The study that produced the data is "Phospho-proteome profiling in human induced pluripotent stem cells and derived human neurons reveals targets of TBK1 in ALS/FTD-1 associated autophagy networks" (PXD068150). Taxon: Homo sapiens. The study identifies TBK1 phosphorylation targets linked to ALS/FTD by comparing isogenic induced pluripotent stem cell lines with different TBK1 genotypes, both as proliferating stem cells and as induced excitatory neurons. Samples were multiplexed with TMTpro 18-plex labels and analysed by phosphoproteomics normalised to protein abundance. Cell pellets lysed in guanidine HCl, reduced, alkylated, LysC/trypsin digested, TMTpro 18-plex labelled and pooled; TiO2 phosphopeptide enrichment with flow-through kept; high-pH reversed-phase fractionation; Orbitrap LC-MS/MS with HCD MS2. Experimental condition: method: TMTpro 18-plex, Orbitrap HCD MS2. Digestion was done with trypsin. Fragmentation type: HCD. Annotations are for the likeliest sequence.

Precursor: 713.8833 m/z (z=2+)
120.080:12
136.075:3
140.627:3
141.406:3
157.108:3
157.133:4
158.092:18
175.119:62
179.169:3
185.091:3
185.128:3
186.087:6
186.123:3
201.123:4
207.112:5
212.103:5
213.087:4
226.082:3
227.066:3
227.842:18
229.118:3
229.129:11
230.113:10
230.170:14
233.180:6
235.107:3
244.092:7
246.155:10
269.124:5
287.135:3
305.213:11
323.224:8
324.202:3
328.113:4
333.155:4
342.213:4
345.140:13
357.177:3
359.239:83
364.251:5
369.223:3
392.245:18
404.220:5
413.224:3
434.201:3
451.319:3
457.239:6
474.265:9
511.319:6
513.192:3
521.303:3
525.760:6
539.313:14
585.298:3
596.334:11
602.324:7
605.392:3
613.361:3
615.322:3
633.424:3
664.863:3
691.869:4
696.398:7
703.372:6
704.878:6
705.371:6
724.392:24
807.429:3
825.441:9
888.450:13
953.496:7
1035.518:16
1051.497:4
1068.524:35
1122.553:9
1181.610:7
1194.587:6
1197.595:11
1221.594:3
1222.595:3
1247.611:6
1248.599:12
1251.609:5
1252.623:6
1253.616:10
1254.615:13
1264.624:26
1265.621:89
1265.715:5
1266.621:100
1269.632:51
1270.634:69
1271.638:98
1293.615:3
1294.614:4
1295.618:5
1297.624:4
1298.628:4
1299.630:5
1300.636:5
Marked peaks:
120.080  imm(F)
157.108  y1-H2O
158.092  y1-NH3
175.119  y1
229.129  y2-NH3
246.155  y2
269.124  int(GQT-H2O)
287.135  int(GQT)
305.213  intact tag
333.155  int(FGQ)
342.213  y3-NH3
345.140  int(TQD)
357.177  int(QDL)
359.239  y3
364.251  a1
392.245  b1
434.201  int(FGQT)
457.239  y4-NH3
474.265  y4
511.319  a2
521.303  b2-H2O
539.313  b2
585.298  y5-NH3
596.334  b3
602.324  y5
696.398  a4
703.372  y6
704.878  precursor-H2O^2
705.371  precursor-NH3^2
724.392  b4
807.429  b5-H2O
825.441  b5
888.450  y8
953.496  b6
1035.518  y9
1051.497  b7-NH3
1068.524  b7
1181.610  b8
Shortlist: {"(tmtpro)-SFGQTQDLAR": "confident"}
PTMs: a TMTpro tag on the N-terminus | Chemical formula: C55[13C]7H100N16[15N]2O20 | Theoretical neutral mass: 1425.7537 Da | Mass error: -1.1 ppm | Matched intensity: 39% | Source protein: Zinc finger and SCAN domain-containing protein 10 (ZSCAN10, Q96SZ4) | Observed mass: 1425.752 Da | Order not shown by the fragments: none